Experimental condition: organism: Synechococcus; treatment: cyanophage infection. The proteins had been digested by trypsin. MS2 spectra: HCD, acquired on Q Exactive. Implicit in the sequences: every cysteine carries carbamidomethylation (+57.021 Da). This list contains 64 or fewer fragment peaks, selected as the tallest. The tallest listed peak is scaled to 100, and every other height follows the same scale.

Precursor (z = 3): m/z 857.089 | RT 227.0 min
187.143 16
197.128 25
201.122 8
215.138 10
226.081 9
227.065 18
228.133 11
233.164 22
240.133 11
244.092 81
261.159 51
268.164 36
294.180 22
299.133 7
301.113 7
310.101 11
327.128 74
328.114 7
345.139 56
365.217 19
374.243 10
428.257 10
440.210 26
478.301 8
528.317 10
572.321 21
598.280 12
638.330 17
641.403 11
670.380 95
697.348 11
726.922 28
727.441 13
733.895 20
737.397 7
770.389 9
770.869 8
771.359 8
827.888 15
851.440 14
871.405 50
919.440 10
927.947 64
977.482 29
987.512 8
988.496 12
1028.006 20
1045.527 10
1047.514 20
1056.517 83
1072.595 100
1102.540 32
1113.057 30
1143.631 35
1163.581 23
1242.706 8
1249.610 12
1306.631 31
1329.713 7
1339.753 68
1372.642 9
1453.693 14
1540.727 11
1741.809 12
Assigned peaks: 294.180 = y_2 | 365.217 = y_3 | 478.301 = y_4 | 638.330 = y_5 | 737.397 = y_6 | 851.440 = y_7 | 988.496 = y_8 | 1045.527 = y_9 | 1102.540 = y_10 | 1249.610 = y_11 | 1306.631 = y_12 | 1453.693 = y_13 | 1540.727 = y_14 | 770.869 = y_14 2+ | 827.888 = y_15 2+ | 1741.809 = y_16 | 871.405 = y_16 2+ | 927.947 = y_17 2+ | 977.482 = y_18 2+ | 1028.006 = y_19 2+ | 1056.517 = y_20 2+ | 1113.057 = y_21 2+ | 1163.581 = y_22 2+ | 244.092 = b_2 | 345.139 = b_3 | 919.440 = y_17-NH3 2+ | 1047.514 = y_20-H2O 2+ | 226.081 = b_2-H2O | 227.065 = b_2-NH3 | 327.128 = b_3-H2O | 328.114 = b_3-NH3 | 440.210 = b_4-H2O | 598.280 = b_6-H2O | 697.348 = b_7-H2O | 187.143 = internal-TL-CO | 197.128 = internal-TL-H2O | 201.122 = internal-TV | 215.138 = internal-TL
Call: DQTLGTVLSNSFGFGGHNVCLAFK [near certain, 99%]
Modified residues: only the fixed ones | Chemical formula: C114H173N31O35S | Calculated monoisotopic mass: 2568.2431 Da | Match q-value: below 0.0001 | Measured neutral mass: 2568.245 Da